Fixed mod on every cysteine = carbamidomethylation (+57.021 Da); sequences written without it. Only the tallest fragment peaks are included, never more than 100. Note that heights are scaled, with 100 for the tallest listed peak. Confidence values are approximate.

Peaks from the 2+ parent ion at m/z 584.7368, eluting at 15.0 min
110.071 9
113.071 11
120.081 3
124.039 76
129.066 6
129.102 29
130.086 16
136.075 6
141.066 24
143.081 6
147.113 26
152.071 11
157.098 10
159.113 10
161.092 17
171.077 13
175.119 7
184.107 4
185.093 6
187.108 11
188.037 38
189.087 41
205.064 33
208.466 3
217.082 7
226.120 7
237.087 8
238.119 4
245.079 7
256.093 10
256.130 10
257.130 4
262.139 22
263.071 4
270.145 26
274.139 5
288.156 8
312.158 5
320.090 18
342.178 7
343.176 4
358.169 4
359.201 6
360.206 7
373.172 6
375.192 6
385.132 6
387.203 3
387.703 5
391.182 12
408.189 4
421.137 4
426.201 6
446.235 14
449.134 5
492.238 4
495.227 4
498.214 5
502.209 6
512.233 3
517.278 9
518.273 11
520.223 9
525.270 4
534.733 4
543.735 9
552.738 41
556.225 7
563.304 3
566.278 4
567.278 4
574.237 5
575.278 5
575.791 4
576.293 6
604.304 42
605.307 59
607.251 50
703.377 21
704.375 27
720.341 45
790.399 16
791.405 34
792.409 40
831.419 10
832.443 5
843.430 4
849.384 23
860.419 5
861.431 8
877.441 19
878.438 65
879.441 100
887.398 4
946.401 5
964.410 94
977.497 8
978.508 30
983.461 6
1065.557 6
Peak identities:
147.113	y1
262.139	y2
391.182	y3
520.223	y4
607.251	y5
720.341	y6
849.384	y7
964.410	y8
556.225	y9(2+)
205.064	b2
320.090	b3
449.134	b4
129.102	y1-H2O
130.086	y1-NH3
373.172	y3-H2O
502.209	y4-H2O
946.401	y8-H2O
141.066	b2-CH4SO
256.093	b3-CH4SO
385.132	b4-CH4SO
421.137	a4
552.738	precursor-CH4SO(2+)
Putative IDs:
- GM[Oxidation]DELSEEDK (prob. 99%)
Mods: oxidation on M2
Elemental formula: C45H73N11O23S
Monoisotopic mass: 1167.4601 Da
Error: -0.9 ppm
Intensity explained: 32%
Backbone bonds with an ion: 9 of 9
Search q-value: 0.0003
Cleavage: one end was not made by the enzyme
Stretches of unproven order: none

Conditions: Species in the dataset: Homo sapiens and Mus musculus. Conditions of this sample: strain: C57BL/6; material: cerebellum; genotype: Sacs knockout; extract: whole tissue lysate (8 M urea); method: Orbitrap Exploris 480. The proteins underwent trypsin digestion. Which fragmentation method? HCD.